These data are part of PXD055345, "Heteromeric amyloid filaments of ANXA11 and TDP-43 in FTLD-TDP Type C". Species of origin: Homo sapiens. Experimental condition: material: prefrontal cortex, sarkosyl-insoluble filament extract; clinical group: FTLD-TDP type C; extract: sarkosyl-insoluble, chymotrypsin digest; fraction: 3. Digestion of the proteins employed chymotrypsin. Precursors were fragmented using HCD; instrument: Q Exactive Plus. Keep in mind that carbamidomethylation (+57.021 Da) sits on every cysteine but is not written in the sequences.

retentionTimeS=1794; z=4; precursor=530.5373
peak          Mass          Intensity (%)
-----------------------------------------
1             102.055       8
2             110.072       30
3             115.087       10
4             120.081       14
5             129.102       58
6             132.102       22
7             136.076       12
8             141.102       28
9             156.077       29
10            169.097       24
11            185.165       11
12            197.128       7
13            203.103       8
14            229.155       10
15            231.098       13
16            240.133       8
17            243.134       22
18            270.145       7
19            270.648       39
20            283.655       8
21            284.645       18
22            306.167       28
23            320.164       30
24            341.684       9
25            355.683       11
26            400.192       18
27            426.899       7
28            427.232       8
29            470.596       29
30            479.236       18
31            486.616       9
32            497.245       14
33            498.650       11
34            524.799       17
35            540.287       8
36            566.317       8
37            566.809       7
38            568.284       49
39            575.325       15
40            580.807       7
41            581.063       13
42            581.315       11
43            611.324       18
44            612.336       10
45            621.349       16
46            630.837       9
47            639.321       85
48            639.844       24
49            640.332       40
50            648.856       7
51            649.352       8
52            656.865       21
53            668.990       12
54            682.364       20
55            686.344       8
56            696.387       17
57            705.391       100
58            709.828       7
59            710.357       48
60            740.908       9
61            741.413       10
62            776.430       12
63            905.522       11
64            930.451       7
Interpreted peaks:
y13^2: 705.39
b7: 639.32
b6: 568.28
b8: 710.36
immonium H: 110.07
b7^2: 320.16
y13^3: 470.60
PA-CO internal: 141.10
PA internal: 169.10
y1: 132.10
y2-H2O: 243.13
y12^2: 656.87
a8: 682.36
b5-H2O: 479.24
a7: 611.32
b6^2: 284.65
b4: 400.19
y13-H2O^2: 696.39
y11^2: 621.35
b5: 497.25
TE internal: 231.10
y15^2: 776.43
b8^2: 355.68
y14^2+i: 741.41
y5: 612.34
y14^2: 740.91
immonium E: 102.06
TE-CO internal: 203.10
a6: 540.29
PAA internal: 240.13
PAT internal: 270.15
Putative IDs:
* AGRDPAAAPATGNKKTHLTEL, very high, 99%
Formula: C90H151N29O30 | Theoretical neutral mass: 2118.1182 Da | Precursor error: +0.9 ppm | Explained intensity: 60% | Bonds covered: 9 of 20 | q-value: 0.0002 | Protein: 2-oxoglutarate dehydrogenase complex component E1 (OGDH, Q02218) | Observed mass: 2118.120 Da | Order not shown by the fragments: A1-D4, T11-T16, H17-E20